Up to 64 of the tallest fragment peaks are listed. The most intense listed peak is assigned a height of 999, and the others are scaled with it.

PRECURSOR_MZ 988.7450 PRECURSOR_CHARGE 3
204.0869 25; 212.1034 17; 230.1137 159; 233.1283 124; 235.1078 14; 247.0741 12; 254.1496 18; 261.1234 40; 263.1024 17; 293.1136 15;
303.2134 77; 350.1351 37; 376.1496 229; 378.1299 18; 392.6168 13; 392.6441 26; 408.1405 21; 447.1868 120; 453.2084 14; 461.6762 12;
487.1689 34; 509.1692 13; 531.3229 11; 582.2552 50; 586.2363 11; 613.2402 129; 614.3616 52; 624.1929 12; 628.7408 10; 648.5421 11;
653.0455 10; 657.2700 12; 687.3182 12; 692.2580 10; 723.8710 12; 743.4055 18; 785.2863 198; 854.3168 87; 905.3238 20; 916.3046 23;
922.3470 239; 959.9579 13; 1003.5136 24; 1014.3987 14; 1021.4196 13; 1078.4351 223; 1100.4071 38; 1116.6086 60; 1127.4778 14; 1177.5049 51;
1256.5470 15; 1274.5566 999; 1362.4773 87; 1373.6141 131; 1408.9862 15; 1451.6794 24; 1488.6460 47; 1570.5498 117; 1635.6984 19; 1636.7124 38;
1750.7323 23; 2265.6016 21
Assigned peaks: [(453.2084, "y3 +YDR"), (613.2402, "y4 +C[Carbamidomethyl]"), (785.2863, "y6 +GD"), (922.3470, "y7 +H"), (461.6762, "y7++"), (1021.4196, "y8 +V"), (1078.4351, "y9 +G"), (1177.5049, "y10 +V"), (1274.5566, "y11 +P"), (1373.6141, "y12 +V"), (687.3182, "y12++"), (1488.6460, "y13 +D"), (1635.6984, "y14 +F"), (1750.7323, "y15 +D"), (230.1137, "b2 +TQ"), (905.3238, "y7-NH3"), (1256.5470, "y11-H2O"), (212.1034, "b2-H2O"), (233.1283, "int PY-CO"), (235.1078, "int AY"), (247.0741, "int DM"), (254.1496, "int PVG"), (261.1234, "int PY"), (263.1024, "int DF"), (293.1136, "int YE"), (350.1351, "int YDA"), (376.1496, "int PYD"), (378.1299, "int DFD"), (408.1405, "int YED"), (447.1868, "int PYDA"), (509.1692, "int DMDF")]
Suggested sequence: TQPYDAYEDMDFDVPVGVHGDC[Carbamidomethyl]YDR
Confidence in the match: 0.99
Molecular formula: C128H178N32O46S2
Calculated monoisotopic mass: 2963.2014 Da
Precursor error: +4.0 ppm
Neutral mass: 2963.213 Da
Order not shown by the fragments: T1-Q2, P3-M10, G20-D21, Y23-R25

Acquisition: The sample was prepared from Schistosoma mansoni. The study maps the proteins of the esophagus and gut of adult Schistosoma mansoni to find vaccine candidates targeted by protective immunity. Dissected esophageal fragments and male heads were compared by shotgun proteomics with the posterior third of the male body, used as a reference proteome for relative quantification. The sample: material: esophageal fragment; time: adult, 45 days after mouse infection. Cleavage enzyme: trypsin.